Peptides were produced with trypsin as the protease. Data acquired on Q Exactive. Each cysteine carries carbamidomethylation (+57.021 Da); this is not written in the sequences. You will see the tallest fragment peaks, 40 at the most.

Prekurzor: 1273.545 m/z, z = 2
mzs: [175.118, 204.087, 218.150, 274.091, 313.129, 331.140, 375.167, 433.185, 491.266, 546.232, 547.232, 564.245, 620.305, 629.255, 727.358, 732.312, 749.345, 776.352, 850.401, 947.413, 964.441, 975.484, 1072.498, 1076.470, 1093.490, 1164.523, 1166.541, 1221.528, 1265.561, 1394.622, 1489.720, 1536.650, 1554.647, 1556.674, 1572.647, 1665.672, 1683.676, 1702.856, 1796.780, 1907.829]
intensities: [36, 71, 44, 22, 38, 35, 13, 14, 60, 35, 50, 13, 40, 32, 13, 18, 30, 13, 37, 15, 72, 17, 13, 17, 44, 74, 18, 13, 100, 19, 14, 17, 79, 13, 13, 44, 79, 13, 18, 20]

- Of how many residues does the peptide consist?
  The peptide is 23 residues long.

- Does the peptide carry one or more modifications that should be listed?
  None.

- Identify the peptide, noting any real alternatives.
  WSGFSGGAIECETAENTEECIAK
Probability: 0.99

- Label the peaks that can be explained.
  218.15 y(2), 313.13 b(3)-H2O, 331.14 b(3), 491.27 y(4), 547.23 b(5)-H2O, 620.31 y(5), 732.31 b(8)-H2O, 749.35 y(6), 850.40 y(7), 947.41 y(8)-NH3, 964.44 y(8), 1076.47 y(9)-NH3, 1093.49 y(9), 1164.52 y(10), 1265.56 y(11), 1394.62 y(12), 1536.65 y(13)-H2O, 1554.65 y(13), 1665.67 y(14)-H2O, 1683.68 y(14), 1796.78 y(15), 1907.83 y(17)-NH3